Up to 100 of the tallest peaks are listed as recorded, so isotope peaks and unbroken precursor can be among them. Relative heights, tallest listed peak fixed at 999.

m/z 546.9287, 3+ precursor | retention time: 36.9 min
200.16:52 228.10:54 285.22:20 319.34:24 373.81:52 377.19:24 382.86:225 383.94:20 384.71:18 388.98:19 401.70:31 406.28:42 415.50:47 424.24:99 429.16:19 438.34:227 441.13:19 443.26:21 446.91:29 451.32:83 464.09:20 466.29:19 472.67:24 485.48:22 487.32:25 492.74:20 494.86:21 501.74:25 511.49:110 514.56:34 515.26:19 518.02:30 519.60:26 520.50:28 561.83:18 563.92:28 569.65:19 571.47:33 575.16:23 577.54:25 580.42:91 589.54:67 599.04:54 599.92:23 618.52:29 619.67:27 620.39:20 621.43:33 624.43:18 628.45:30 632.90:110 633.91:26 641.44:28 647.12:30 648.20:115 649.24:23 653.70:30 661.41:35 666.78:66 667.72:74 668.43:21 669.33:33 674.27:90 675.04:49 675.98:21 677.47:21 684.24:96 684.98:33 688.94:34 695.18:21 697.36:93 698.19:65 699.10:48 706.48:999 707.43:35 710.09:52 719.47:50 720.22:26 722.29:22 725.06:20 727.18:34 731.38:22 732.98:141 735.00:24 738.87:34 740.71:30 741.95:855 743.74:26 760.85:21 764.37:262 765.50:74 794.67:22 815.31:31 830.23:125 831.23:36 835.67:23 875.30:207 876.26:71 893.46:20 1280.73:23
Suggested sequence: [Carbamidomethyl]-VAM[Oxidation]SHFEPSEYIR [fair, 80%]
Peaks accounted for:
mz,ion
200.16,a2
228.10,b2
382.86,y6++
438.34,b7++ or y7-H2O++
451.32,y3
580.42,y4
632.90,y10++
697.36,y11-H2O++
706.48,y11++
732.98,b12++ or y12-H2O++
741.95,y12++
764.37,y6
765.50,y6 13C
875.30,b7
876.26,b7 13C
893.46,y7

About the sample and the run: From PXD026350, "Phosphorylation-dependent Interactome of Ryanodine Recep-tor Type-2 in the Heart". The sample was taken from Mus musculus. Conditions of this sample: material: heart ventricle lysate. The protein sample was treated with trypsin for digestion. Instrument and fragmentation method: LTQ Orbitrap Discovery, CID. Expect fragment mass errors of up to 0.5 m/z.